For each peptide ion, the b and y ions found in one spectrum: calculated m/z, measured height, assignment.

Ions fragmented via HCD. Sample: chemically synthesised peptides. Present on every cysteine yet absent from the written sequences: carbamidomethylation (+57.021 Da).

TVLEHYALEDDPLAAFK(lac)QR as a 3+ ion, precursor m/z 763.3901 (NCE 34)
175.119 19 y1
201.123 19 b2
303.178 12 y2
314.207 3 b3
325.685 2 y4++
443.250 2 b4
501.790 5 y8++
503.294 23 y3
580.309 8 b5
586.285 2 b10++
643.799 3 b11++
650.362 51 y4
692.325 3 b12++
721.399 72 y5
743.372 14 b6
792.436 100 y6
814.409 23 b7
905.520 22 y7
927.493 16 b8
1002.573 24 y8
1056.536 9 b9
1057.526 5 b18++
1171.563 7 b10
1232.627 2 y10
1286.590 48 b11

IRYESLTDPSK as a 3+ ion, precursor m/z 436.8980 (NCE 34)
147.113 15 y1
166.102 2 y3++
234.145 25 y2
270.192 12 b2
281.653 1 b4++
325.169 1 b5++
331.198 100 y3
432.235 1 b7++
433.256 5 b3
446.225 8 y4
547.272 26 y5
562.298 26 b4
649.330 43 b5
660.356 4 y6
747.388 3 y7
762.414 7 b6
863.462 1 b7
978.489 1 b8

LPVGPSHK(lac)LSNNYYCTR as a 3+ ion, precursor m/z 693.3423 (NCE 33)
175.119 55 y1
211.144 100 b2
276.167 28 y2
310.213 14 b3
367.234 18 b4
436.197 26 y3
444.751 60 b8++
501.293 9 b9++
601.830 5 b11++
658.852 8 b12++
688.378 15 b7
884.907 45 y14++
888.494 40 b8
1001.578 9 b9
1088.610 7 b10
1202.653 5 b11

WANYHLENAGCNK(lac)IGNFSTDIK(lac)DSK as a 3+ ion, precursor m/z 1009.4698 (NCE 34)
147.113 12 y1
234.145 27 y2
258.124 7 b2
349.172 24 y3
372.167 11 b3
549.288 65 y4
662.372 26 y5
672.289 20 b5
715.799 6 b12++
777.399 18 y6
785.373 23 b6
878.447 24 y7
914.416 24 b7
965.479 50 y8
1028.458 21 b8
1099.496 24 b9
1112.547 28 y9
1156.517 17 b10
1226.590 15 y10
1283.611 100 y11
1396.695 31 y12

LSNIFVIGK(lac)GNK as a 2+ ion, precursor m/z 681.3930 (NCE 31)
147.113 9 y1
201.123 27 b2
261.156 11 y2
315.166 80 b3
318.177 17 y3
344.703 1 y6++
428.250 20 b4
467.771 1 y8++
518.293 15 y4
524.313 1 y9++
551.319 1 b10++
575.315 61 y5
575.319 61 b5
674.387 6 b6
688.399 60 y6
787.467 62 y7
787.471 62 b7
844.493 1 b8
934.536 100 y8
1044.609 1 b9
1047.620 13 y9
1161.663 6 y10
1248.695 6 y11

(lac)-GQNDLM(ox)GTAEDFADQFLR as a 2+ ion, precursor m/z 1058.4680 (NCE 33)
130.050 23 b1
175.119 50 y1
258.108 51 b2
288.203 21 y2
372.151 6 b3
435.271 20 y3
487.178 100 b4
563.330 68 y4
600.262 29 b5
678.357 22 y5
747.298 9 b6
749.394 29 y6
896.462 51 y7
1011.489 39 y8
1140.532 42 y9
1211.569 56 y10
1312.617 19 y11
1369.638 76 y12
1516.674 11 y13
1629.758 5 y14

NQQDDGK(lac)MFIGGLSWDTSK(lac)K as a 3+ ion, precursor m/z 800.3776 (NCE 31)
147.113 12 y1
243.109 20 b2
347.229 20 y2
371.167 14 b3
418.711 4 y6++
429.683 16 b7++
434.261 18 y3
462.227 4 y7++
486.194 10 b4
495.203 5 b8++
518.769 3 y8++
535.309 32 y4
547.280 2 y9++
568.737 2 b9++
575.791 1 y10++
601.221 10 b5
625.280 3 b10++
632.333 4 y11++
650.336 36 y5
658.243 5 b6
682.301 1 b12++
705.867 1 y12++
771.387 1 y13++
836.415 51 y6
858.359 43 b7
871.445 1 y14++
923.447 62 y7
957.469 1 y16++
989.399 27 b8
1036.531 6 y8
1093.552 30 y9
1136.468 11 b9
1150.574 100 y10
1249.552 3 b10
1263.658 22 y11
1363.595 1 b12
1410.726 6 y12

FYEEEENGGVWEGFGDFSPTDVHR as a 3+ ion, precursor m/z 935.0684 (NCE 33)
175.119 64 y1
311.139 43 b2
312.178 15 y2
362.690 24 y6++
406.206 7 y7++
411.246 48 y3
440.182 34 b3
526.273 10 y4
569.224 18 b4
627.321 8 y5
667.810 7 y12++
698.267 9 b5
724.374 100 y6
811.406 59 y7
827.309 6 b6
931.926 12 y17++
958.474 55 y8
1073.501 28 y9
1130.522 85 y10
1277.591 25 y11
1334.612 66 y12
1463.655 28 y13
1649.734 20 y14

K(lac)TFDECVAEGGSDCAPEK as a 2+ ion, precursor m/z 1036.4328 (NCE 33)
147.113 17 y1
276.155 12 y2
302.171 23 b2
373.208 100 y3
444.245 20 y4
449.239 26 b3
564.266 21 b4
920.378 15 y9

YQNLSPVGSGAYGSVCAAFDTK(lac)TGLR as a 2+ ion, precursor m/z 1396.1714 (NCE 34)
175.119 36 y1
292.129 88 b2
345.224 19 y3
406.172 50 b3
446.272 26 y4
519.256 17 b4
747.436 100 y6
862.463 21 y7
1080.568 17 y9
1151.605 24 y10

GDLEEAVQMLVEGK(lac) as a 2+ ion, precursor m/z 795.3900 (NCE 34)
173.056 100 b2
276.155 19 y2
286.140 8 b3
415.182 6 b4
504.266 10 y4
544.225 4 b5
1417.724 5 y12

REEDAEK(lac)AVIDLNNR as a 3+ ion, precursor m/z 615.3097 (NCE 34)
175.119 31 y1
289.162 3 y2
372.704 3 y6++
403.205 11 y3
415.194 4 b3
465.712 18 b7++
501.230 8 b8++
516.289 54 y4
530.221 20 b4
601.258 13 b5
631.316 61 y5
730.300 39 b6
744.400 100 y6
843.468 43 y7
914.505 33 y8
930.416 30 b7
1001.453 64 b8
1100.522 22 b9
1114.621 4 y9

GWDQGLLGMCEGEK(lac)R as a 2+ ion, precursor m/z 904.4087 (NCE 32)
175.119 46 y1
244.108 100 b2
359.135 36 b3
375.235 38 y2
487.194 4 b4
504.278 5 y3
519.721 11 y8++
544.215 13 b5
561.299 34 y4
657.299 12 b6
661.316 2 y11++
690.342 25 y5
770.383 10 b7
817.353 1 b14++
827.405 4 b8
875.898 3 y14++
1038.434 31 y8
1321.624 22 y11